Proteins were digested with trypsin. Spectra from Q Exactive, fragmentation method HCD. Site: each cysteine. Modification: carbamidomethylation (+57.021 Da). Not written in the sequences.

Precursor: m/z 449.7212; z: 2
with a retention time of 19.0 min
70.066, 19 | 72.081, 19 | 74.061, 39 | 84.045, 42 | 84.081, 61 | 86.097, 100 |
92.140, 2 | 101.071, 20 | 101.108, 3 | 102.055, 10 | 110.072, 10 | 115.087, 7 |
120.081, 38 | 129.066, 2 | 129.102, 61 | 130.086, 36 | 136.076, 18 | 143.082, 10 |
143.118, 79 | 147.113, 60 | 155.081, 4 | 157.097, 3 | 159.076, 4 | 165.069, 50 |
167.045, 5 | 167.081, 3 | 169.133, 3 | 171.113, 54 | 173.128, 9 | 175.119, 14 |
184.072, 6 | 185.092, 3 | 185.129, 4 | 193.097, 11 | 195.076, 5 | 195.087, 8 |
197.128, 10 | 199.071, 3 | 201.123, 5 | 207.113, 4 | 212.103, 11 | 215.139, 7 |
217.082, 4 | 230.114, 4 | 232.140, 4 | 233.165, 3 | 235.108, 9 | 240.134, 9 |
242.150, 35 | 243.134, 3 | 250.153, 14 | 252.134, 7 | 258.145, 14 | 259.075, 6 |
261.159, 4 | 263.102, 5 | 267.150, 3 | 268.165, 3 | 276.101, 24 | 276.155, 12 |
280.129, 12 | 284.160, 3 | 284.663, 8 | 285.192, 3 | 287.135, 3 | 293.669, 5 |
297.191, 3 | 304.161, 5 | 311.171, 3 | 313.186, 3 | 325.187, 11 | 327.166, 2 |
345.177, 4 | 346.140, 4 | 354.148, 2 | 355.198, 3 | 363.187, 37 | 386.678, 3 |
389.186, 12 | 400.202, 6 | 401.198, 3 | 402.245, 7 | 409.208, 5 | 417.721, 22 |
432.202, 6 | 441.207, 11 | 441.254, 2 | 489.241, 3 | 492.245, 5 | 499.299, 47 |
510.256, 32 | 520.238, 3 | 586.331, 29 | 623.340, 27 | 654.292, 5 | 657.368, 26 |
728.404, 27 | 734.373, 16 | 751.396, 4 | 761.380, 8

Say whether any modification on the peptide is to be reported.
Yes, it has oxidation on M1.

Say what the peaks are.
84.045 imm(E-18)
84.081 imm(K-17)
86.097 imm(L/I)
101.071 imm(Q)
101.108 imm(K)
102.055 imm(E)
120.081 imm(F)
129.102 y1-18
130.086 y1-17
147.113 y1
212.103 b2-64
258.145 y2-18
259.075 b2-17
276.101 b2
276.155 y2
325.187 b3-64
345.177 y3-18
363.187 y3
389.186 b3
417.721 precursor-64^2+
441.207 precursor-17^2+
492.245 y4-18
510.256 y4
623.340 y5
734.373 y6-17
751.396 y6

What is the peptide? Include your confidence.
1) M[Oxidation]QLFSEK (99%)

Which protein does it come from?
CRISPR-associated RAMP protein Csx10 (Cthe_2053, A3DH31, Acetivibrio thermocellus), residues 267 to 273.

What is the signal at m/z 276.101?
Peak at m/z 276.101, assigned b2: the first 2 residues (MQ), charge 1+.